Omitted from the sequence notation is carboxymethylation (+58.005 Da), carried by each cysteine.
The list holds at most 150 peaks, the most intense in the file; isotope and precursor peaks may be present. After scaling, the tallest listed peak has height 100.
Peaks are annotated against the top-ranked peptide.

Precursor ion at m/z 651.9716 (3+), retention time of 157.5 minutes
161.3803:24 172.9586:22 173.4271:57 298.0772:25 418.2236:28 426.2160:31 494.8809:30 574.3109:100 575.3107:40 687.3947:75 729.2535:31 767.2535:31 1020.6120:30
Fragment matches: y3 (418.22), y5 (574.31), y6 (687.39), y5 isotope (575.31)
First choice: GTNECDIETFVLGVWGR
Confidence: low
Precursor neutral mass: 1952.893 Da

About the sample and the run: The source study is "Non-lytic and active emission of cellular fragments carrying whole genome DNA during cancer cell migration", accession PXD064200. The sample analysed here came from Mus musculus. Enzyme: trypsin. Spectrometer: Orbitrap Fusion.